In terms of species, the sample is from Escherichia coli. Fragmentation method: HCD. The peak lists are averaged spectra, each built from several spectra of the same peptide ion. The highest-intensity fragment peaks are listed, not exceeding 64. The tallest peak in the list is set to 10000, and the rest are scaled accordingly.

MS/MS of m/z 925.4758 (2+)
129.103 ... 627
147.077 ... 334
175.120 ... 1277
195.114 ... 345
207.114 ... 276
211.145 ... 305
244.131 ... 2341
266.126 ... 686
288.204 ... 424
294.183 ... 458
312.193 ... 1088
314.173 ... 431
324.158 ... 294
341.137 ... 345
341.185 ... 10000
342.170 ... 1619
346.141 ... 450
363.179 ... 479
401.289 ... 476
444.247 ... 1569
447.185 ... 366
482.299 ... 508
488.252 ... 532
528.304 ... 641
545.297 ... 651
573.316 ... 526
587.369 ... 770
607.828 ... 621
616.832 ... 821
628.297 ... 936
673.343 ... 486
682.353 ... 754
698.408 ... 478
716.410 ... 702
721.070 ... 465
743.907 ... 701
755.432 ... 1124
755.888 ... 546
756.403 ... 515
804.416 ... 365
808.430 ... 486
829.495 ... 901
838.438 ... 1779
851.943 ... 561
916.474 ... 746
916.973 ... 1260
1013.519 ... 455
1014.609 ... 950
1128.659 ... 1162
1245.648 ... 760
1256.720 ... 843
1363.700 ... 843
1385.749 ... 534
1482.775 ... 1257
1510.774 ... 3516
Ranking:
1. FSETEQNGKLEWLIR (confidence 0.99)
Bond coverage: 13 of 14 | Protein match: Formate dehydrogenase, nitrate-inducible, iron-sulfur subunit (fdnH, P0AAJ3) | Protein's organism: Escherichia coli | Order not fixed by the main ion series: G8-K9
Annotation: 175.120 y(1)+; 207.114 a(2)+; 288.204 y(2)+; 346.141 b(3)-H2O+; 401.289 y(3)+; 447.185 b(4)-H2O+; 587.369 y(4)+; 698.408 y(5)-H2O+; 716.410 y(5)+; 743.907 y(12)++; 808.430 y(13)++; 829.495 y(6)+; 851.943 y(14)++; 916.474 p-H2O++; 916.973 p-NH3++; 1014.609 y(8)+; 1128.659 y(9)+; 1256.720 y(10)+; 1385.749 y(11)+